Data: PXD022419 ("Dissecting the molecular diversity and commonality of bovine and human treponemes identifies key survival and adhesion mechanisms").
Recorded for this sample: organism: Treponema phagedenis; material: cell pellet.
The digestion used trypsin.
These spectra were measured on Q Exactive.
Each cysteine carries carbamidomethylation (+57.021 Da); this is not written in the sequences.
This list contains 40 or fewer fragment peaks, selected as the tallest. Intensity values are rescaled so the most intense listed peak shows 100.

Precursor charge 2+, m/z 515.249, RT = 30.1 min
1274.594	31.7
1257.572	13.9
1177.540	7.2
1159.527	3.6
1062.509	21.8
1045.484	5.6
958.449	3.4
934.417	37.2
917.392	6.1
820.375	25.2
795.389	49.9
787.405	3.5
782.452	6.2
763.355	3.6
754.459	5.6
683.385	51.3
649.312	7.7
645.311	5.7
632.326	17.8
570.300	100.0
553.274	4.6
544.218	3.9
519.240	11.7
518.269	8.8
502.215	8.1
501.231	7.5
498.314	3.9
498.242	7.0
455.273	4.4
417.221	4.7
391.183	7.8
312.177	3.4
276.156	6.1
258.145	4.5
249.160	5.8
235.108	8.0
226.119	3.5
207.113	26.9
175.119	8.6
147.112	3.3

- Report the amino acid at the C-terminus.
  K (lysine).

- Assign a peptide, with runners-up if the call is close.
  AYYIQDEK, 0.99

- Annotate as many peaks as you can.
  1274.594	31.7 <?>
1257.572	13.9 <?>
1177.540	7.2 <?>
1159.527	3.6 <?>
1062.509	21.8 <?>
1045.484	5.6 <?>
958.449	3.4 <y7>
934.417	37.2 <?>
917.392	6.1 <?>
820.375	25.2 <?>
795.389	49.9 <y6>
787.405	3.5 <?>
782.452	6.2 <?>
763.355	3.6 <?>
754.459	5.6 <?>
683.385	51.3 <?>
649.312	7.7 <?>
645.311	5.7 <?>
632.326	17.8 <y5>
570.300	100.0 <?>
553.274	4.6 <?>
544.218	3.9 <?>
519.240	11.7 <y4>
518.269	8.8 <?>
502.215	8.1 <y4-NH3>
501.231	7.5 <y4-H2O>
498.314	3.9 <?>
498.242	7.0 <?>
455.273	4.4 <?>
417.221	4.7 <?>
391.183	7.8 <y3>
312.177	3.4 <?>
276.156	6.1 <y2>
258.145	4.5 <y2-H2O>
249.160	5.8 <?>
235.108	8.0 <b2>
226.119	3.5 <?>
207.113	26.9 <a2>
175.119	8.6 <?>
147.112	3.3 <y1>